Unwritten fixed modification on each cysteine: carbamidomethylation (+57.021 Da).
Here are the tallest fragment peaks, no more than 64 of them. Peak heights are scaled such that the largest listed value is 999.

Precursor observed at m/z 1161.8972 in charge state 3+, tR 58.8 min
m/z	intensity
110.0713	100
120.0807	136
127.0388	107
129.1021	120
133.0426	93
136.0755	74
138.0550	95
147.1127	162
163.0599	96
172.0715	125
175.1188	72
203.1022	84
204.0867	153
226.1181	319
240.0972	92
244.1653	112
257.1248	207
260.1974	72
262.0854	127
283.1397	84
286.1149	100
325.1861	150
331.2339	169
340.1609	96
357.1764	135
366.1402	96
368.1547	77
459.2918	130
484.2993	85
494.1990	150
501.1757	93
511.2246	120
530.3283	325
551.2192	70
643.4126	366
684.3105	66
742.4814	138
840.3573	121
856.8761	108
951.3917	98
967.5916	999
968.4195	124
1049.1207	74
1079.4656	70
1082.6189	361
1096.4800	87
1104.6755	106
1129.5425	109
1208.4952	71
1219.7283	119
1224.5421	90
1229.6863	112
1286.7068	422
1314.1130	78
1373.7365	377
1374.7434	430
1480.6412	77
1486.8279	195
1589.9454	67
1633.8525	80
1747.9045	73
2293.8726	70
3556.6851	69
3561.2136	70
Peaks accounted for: 147.1127 (y1); 260.1974 (y2); 331.2339 (y3); 459.2918 (y4); 530.3283 (y5); 643.4126 (y6); 742.4814 (y7); 967.5916 (y9); 484.2993 (y9^2); 1082.6189 (y10); 1229.6863 (y11); 1286.7068 (y12); 1373.7365 (y13); 1486.8279 (y14); 1633.8525 (y15); 1747.9045 (y16); 172.0715 (b2); 286.1149 (b3); 511.2246 (b5); 840.3573 (b9); 968.4195 (b10); 1096.4800 (b11); 1224.5421 (b12); 1480.6412 (b14); 129.1021 (y1-H2O); 366.1402 (b4-NH3); 494.1990 (b5-NH3); 551.2192 (b6-NH3); 951.3917 (b10-NH3); 226.1181 (PQ internal); 257.1248 (QQ internal); 262.0854 (NM(ox) internal); 283.1397 (PQG internal); 325.1861 (PQV internal); 340.1609 (NPQ internal); 120.0807 (immonium F); 1374.7434 (y13 isotope)
Proposed sequence: GNNPQGGSQQQQQQQQNM(ox)LSGFDPQVLAQALK
Confidence in the match: 99%
Modifications: oxidation on M18
Calculated mass: 3482.6597 Da
Mass error: +2.9 ppm
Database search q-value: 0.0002
Residues the ladder does not order: G1-N2, P4-Q5, G6-Q9, P24-Q25

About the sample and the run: Sample conditions: organism: Brassica napus; material: rapeseed protein isolate; extract: alkaline extraction, acid precipitation, soluble at pH 7.2, ultrafiltration 3 kDa. Digestion was done with trypsin. Acquired on Orbitrap Exploris 480 with HCD.